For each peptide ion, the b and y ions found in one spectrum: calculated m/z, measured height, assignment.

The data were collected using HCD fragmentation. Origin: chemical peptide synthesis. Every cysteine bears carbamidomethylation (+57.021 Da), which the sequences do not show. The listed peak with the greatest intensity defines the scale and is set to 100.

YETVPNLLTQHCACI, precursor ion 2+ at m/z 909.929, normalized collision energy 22
292.133 10 y2
293.113 11 b2
363.170 1 y3
394.161 24 b3
493.229 19 b4
523.200 2 y4
660.259 5 y5
663.818 38 y11++
704.325 1 b6
713.352 8 y12++
763.876 10 y13++
764.367 7 b13++
788.318 3 y6
817.409 3 b7
828.398 1 y14++
844.382 14 b14++
889.365 17 y7
930.493 4 b8
1002.450 10 y8
1031.541 1 b9
1115.534 3 y9
1159.599 1 b10
1229.577 2 y10
1296.658 1 b11
1326.629 100 y11
1425.698 4 y12
1456.689 1 b12
1526.745 4 y13
1527.726 7 b13

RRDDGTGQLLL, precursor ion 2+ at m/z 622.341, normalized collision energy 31
132.102 10 y1
245.186 17 y2
313.210 11 b2
379.681 8 b7++
428.236 11 b3
443.710 80 b8++
500.252 100 b9++
543.263 42 b4
556.794 82 b10++
701.419 14 y7
886.413 9 b8
999.497 10 b9

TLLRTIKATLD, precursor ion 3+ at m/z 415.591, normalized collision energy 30
134.045 46 y1
215.139 31 b2
247.129 17 y2
348.177 3 y3
413.779 5 b7++
449.298 25 b8++
459.274 4 y8++
484.324 13 b4
499.821 8 b9++
515.816 100 y9++
547.309 4 y5
572.358 34 y10++
585.372 5 b5
698.456 9 b6
826.551 7 b7
897.588 11 b8

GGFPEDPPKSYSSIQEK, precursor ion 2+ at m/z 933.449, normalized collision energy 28
147.113 5 y1
262.119 2 b3
276.155 8 y2
359.171 4 b4
404.214 9 y3
488.214 4 b5
517.298 2 y4
535.280 2 y9++
583.806 2 y10++
603.241 34 b6
604.330 2 y5
632.333 100 y11++
689.846 9 y12++
691.362 4 y6
795.875 2 b15++
802.894 86 y14++
854.425 2 y7
876.428 8 y15++
925.441 6 b9
941.457 8 y8
1069.552 2 y9
1166.605 8 y10
1263.658 79 y11
1349.601 2 b13
1378.685 5 y12
1462.685 5 b14
1590.743 2 b15
1604.780 2 y14

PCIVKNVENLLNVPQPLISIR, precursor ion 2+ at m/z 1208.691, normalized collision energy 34
175.119 11 y1
258.091 56 b2
288.203 3 y2
371.175 68 b3
375.235 19 y3
470.243 32 b4
488.319 6 y4
598.338 10 b5
601.403 2 y5
698.456 25 y6
712.381 11 b6
811.449 16 b7
826.515 4 y7
923.567 100 y8
940.492 7 b8
974.073 5 y17++
1022.636 19 y9
1054.535 4 b9
1136.679 30 y10
1160.164 2 y20++
1167.619 6 b10
1249.763 30 y11
1280.703 5 b11
1362.847 13 y12
1394.746 4 b12
1476.890 24 y13
1493.814 11 b13
1605.932 24 y14
1705.001 15 y15
1819.044 23 y16
1947.139 11 y17

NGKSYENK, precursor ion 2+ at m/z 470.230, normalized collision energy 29
147.113 32 y1
172.072 7 b2
261.156 45 y2
300.167 6 b3
384.698 15 y6++
387.199 8 b4
390.198 8 y3
413.209 42 y7++
550.262 2 b5
553.262 18 y4
640.294 100 y5
679.305 17 b6
768.389 14 y6
793.348 3 b7
825.410 19 y7

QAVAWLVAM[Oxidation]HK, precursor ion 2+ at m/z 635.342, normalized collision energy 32
147.113 11 y1
200.103 82 b2
284.172 46 y2
299.171 90 b3
357.702 2 y6++
370.208 20 b4
431.207 29 y3
450.742 12 y7++
486.260 12 y8++
502.244 71 y4
535.794 6 y9++
556.288 5 b5
562.289 6 b10++
571.313 4 y10++
601.313 88 y5
669.372 5 b6
714.397 100 y6
768.440 1 b7
900.476 63 y7
971.513 70 y8
1070.582 31 y9
1123.572 2 b10
1141.619 5 y10

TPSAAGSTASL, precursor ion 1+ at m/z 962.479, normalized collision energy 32
199.108 48 b2
219.134 20 y2
286.140 33 b3
290.171 7 y3
357.177 88 b4
391.219 4 y4
428.214 100 b5
478.251 4 y5
485.235 55 b6
535.272 6 y6
572.267 40 b7
606.309 14 y7
673.315 23 b8
677.346 10 y8
744.352 23 b9
831.384 14 b10
861.431 21 y10

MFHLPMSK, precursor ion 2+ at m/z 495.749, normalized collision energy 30
147.113 18 y1
234.145 25 y2
279.116 6 b2
356.694 100 y6++
365.185 6 y3
416.175 55 b3
430.228 36 y7++
462.238 98 y4
529.259 20 b4
575.322 41 y5
626.312 4 b5
712.381 34 y6
757.352 3 b6
844.384 1 b7
859.449 12 y7

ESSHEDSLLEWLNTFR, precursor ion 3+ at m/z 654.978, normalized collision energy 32
175.119 30 y1
322.187 9 y2
418.724 5 y6++
423.235 19 y3
441.173 10 b4
537.278 90 y4
570.215 7 b5
650.362 85 y5
685.242 8 b6
697.359 19 y11++
772.274 24 b7
836.441 100 y6
885.358 47 b8
965.484 53 y7
998.443 28 b9
1078.568 9 y8
1127.485 35 b10